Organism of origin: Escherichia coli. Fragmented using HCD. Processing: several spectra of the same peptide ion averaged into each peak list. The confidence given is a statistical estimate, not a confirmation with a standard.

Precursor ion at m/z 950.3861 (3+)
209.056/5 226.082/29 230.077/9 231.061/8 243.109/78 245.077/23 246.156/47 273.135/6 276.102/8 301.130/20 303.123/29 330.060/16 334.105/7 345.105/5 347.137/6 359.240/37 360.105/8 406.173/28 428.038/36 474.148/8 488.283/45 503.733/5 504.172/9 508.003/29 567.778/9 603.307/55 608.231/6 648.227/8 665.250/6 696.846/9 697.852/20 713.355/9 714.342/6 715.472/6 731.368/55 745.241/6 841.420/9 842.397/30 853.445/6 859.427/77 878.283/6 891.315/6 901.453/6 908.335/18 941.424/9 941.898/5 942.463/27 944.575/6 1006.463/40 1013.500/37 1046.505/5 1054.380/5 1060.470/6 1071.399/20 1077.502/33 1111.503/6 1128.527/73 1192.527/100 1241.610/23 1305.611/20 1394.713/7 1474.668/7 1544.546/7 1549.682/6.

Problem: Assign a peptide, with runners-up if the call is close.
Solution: NQYDSGDQYNDDEIDAM(ox)QQDELAR
Probability correct: 99%

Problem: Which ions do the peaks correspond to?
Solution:
- y2 +AR, 246.156
- y3 +L, 359.240
- y4 +E, 488.283
- y5 +D, 603.307
- y6 +Q, 731.368
- y7 +Q, 859.427
- y8 +M(ox), 1006.463
- y8^2, 503.733
- y9 +A, 1077.502
- y10 +D, 1192.527
- y11 +I, 1305.611
- y13 +DE, 1549.682
- b2 +NQ, 243.109
- b3 +Y, 406.173
- b5 +DS, 608.231
- b6 +G, 665.250
- b8 +DQ, 908.335
- b9 +Y, 1071.399
- b13, 1544.546
- y6-18, 713.355
- y6-17, 714.342
- y7-18, 841.420
- y7-17, 842.397
- y8-64, 942.463
- y9-64, 1013.500
- y9-17, 1060.470
- y10-64, 1128.527
- y11-64, 1241.610
- b2-17, 226.082
- b4-17, 504.172
- b6-17, 648.227
- b8-17, 891.315
- b9-17, 1054.380
- internal-ND, 230.077
- internal-DD, 231.061
- internal-DE, 245.077
- internal-M(ox)Q, 276.102
- internal-DAM(ox), 334.105
- internal-NDD, 345.105
- internal-AM(ox)Q, 347.137
- internal-DDE, 360.105
- internal-NDDE, 474.148

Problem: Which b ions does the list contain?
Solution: b2, b3, b5, b6, b8, b9 and b13.

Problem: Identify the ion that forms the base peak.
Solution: The peak at m/z 1192.527 is assigned to y10, which represents the last 10 residues (DAMQQDELAR), charge 1+.

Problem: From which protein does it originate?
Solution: DNA translocase FtsK (ftsK, P46889), residues 630 to 653.